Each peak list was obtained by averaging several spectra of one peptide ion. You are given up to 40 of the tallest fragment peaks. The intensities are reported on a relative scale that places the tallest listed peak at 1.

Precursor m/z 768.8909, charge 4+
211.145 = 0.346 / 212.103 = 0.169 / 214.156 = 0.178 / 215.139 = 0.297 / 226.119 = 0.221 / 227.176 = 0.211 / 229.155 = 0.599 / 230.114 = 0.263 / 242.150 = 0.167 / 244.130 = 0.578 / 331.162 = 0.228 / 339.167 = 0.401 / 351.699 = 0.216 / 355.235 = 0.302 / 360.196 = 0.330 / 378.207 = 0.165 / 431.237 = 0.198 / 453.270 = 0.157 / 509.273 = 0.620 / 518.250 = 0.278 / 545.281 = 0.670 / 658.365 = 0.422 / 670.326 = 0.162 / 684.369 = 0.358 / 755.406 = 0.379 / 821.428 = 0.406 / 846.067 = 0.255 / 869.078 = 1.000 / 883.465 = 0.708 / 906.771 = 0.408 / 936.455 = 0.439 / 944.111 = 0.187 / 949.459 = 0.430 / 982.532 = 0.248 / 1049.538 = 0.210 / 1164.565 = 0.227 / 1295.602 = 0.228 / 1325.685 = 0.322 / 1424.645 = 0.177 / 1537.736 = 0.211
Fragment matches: 211.145: PI internal | 226.119: QP internal | 227.176: IL internal | 360.196: y3 | 378.207: b7++ | 431.237: y4 | 453.270: PILE internal | 545.281: y5 | 658.365: y6 | 684.369: b6 | 755.406: b7 | 821.428: y7 | 883.465: b8 | 936.455: y8 | 982.532: b9 | 1049.538: y9 | 1164.565: y10 | 1295.602: y11 | 1325.685: b13 | 1424.645: y12 | 1537.736: y13
Candidate sequences:
1. RLVEEGAQVSAGQPILEMDLDYLNANAR, very strong
PTMs: none
Formula: C131H214N38O45S
Monoisotopic mass: 3071.5346 Da
Matched intensity: 50%
Source protein: PTS system N-acetylglucosamine-specific EIICBA component (nagE, P09323)
Organism: Escherichia coli

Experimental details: This one is from Escherichia coli. Acquired with HCD fragmentation.